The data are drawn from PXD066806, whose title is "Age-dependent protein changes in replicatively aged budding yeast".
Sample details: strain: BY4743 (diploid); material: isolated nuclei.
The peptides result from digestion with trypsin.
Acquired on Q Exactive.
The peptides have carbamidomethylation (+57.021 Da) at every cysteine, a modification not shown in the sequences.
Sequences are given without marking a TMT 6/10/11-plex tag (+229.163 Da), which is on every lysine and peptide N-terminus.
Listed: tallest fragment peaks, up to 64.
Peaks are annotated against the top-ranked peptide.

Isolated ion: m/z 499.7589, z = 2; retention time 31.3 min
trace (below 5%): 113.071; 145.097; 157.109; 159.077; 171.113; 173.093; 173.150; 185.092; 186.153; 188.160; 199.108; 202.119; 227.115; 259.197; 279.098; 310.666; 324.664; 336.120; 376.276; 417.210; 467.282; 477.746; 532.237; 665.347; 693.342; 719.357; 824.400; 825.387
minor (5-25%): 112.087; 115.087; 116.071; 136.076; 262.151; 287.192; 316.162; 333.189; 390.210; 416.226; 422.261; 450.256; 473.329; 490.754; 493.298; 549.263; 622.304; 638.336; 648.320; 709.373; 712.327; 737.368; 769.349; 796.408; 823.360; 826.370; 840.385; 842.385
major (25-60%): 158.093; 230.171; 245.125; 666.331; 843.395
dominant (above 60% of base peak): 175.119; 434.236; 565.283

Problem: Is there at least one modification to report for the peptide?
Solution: No.

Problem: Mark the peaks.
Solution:
- y1+, 175.119
- y2+, 262.151
- y3+, 333.189
- y4+, 434.236
- y5+, 549.263
- y6+, 712.327
- b1+, 287.192
- b2+, 450.256
- b3+, 565.283
- b4+, 666.331
- b5+, 737.368
- b6+, 824.400
- y1-H2O+, 157.109
- y1-NH3+, 158.093
- y2-NH3+, 245.125
- y3-NH3+, 316.162
- y4-H2O+, 416.226
- y4-NH3+, 417.210
- y5-NH3+, 532.237
- b4-H2O+, 648.320
- b5-H2O+, 719.357
- a1+, 259.197
- a2+, 422.261
- a4+, 638.336
- a5+, 709.373
- a6+, 796.408
- p-H2O++, 490.754
- int(TA-CO), 145.097
- int(AS), 159.077
- int(TA), 173.093
- int(YD), 279.098
- imm. R-NH3, 112.087
- imm. Y, 136.076
- intact tag, 230.171

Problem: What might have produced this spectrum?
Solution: GYDTASR, probability 99%

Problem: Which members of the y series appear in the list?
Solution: y1, y2, y3, y4, y5 and y6.

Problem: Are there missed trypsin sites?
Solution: It has none.